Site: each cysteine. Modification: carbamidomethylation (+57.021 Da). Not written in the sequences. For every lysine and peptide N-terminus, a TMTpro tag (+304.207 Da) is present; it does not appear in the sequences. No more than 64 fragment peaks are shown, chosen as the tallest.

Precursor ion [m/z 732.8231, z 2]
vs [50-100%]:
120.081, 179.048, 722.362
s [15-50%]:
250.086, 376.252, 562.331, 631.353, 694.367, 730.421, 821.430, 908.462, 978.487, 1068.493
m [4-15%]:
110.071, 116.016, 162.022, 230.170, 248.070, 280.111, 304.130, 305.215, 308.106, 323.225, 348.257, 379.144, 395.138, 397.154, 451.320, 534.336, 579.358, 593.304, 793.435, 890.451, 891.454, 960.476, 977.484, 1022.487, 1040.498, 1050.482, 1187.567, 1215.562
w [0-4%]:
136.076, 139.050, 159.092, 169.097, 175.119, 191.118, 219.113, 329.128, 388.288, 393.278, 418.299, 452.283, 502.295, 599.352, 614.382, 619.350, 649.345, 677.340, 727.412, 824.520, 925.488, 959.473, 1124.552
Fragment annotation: {"immonium F": 120.08, "immonium W": 159.09, "y(1)": 179.05, "internal FA-CO": 191.12, "internal FA": 219.11, "internal SC": 248.07, "y(2)": 250.09, "internal CF-CO": 280.11, "cleaved tag": 305.22, "internal CF": 308.11, "a(1)": 348.26, "b(1)": 376.25, "y(3)-H2O": 379.14, "internal SCF": 395.14, "y(3)": 397.15, "a(2)": 534.34, "b(2)": 562.33, "a(3)": 694.37, "b(3)": 722.36, "a(4)": 793.44, "b(4)": 821.43, "b(5)-H2O": 890.45, "b(5)-H2O M+1": 891.45, "b(5)": 908.46, "a(6)": 1040.50, "b(6)-H2O": 1050.48, "b(6)": 1068.49, "a(7)": 1187.57, "b(7)": 1215.56}
Peptide candidates:
#1 AWCVSCFAC, very high, 99%
Modifications: only the fixed ones
Chemical formula: C57[13C]7H94N14[15N]2O17S3
Precursor error: -0.3 ppm
Bond coverage: 8 of 8
Observed mass: 1463.632 Da

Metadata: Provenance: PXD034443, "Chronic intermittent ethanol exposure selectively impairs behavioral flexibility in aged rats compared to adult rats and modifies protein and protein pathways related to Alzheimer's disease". Source organism: Rattus norvegicus. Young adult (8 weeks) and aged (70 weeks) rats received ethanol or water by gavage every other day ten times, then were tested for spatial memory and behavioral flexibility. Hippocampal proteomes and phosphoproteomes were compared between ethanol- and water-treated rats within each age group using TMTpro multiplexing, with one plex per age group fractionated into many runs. Hippocampus homogenized in 8 M urea/HEPES by sonication, reduced with TCEP, alkylated with iodoacetamide, trypsin digested; TMTpro labelled, fractionated, phosphopeptides enriched for phospho runs; analysed on Q Exactive HF. The sample: material: hippocampus; time: young adult (8 weeks old at start); tmt mix: ethanol gavage and water gavage rats; fraction: 9. Enzyme used for proteolysis: trypsin. Instrument of acquisition: Q Exactive HF.